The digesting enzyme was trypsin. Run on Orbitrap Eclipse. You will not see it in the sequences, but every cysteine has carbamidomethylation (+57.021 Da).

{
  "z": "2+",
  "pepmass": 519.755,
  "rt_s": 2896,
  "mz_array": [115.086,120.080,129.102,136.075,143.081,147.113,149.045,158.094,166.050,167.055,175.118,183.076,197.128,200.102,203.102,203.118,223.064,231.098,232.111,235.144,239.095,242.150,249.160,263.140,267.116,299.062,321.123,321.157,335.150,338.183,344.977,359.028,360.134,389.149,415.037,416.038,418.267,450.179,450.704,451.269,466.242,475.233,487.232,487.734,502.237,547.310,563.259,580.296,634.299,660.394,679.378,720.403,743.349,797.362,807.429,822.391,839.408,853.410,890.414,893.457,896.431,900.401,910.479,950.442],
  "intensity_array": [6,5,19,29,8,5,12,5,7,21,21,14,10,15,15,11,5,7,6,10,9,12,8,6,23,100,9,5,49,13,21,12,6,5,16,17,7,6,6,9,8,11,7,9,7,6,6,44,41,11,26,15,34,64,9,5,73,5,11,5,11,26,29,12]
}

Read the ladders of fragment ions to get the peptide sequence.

For the precursor at m/z 519.755 in charge state 2+, the neutral mass is 1037.495 Da.

y series, C-terminal residue first, counted from water plus a proton (19.018):
y1 175.118: +156.100 = R
y2 335.150: +160.032 = C(+57.02)
y3 450.179: +115.029 = D
y5 634.299: +184.120 = perhaps A + L/I (order unknown)
y6 797.362: +163.063 = Y
y7 896.431: +99.069 = V
Interval from the last y ion to the full peptide (MH+): 142.07 = a gap consistent with A + A

b ladder (N-terminus first), start = proton (1.007):
b2 143.081: +142.074 = a gap consistent with A + A
b3 242.150: +99.069 = V

These steps get as far as <142.074>VY<184.120>DCR, leaving the gaps open.

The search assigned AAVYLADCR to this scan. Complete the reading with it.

142.074: AA, 142.074 by calculation
184.120: LA, 184.121 by calculation
Whole peptide: calculated 1037.496 Da, measured 1037.495.

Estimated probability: 0.90
Fragment matches: 115.086: a2; 136.075: immonium Y; 143.081: b2; 158.094: y1-NH3; 175.118: y1; 242.150: b3; 335.150: y2; 450.179: y3; 475.233: y8-H2O 2+; 634.299: y5; 797.362: y6; 896.431: y7; 950.442: y8-NH3
Another precursor seems to contribute: AQCVELYR, charge 2, m/z 519.76; its peaks: 200.102: b2; 338.183: y2; 360.134: b3; 451.269: y3; 679.378: y5; 839.408: y6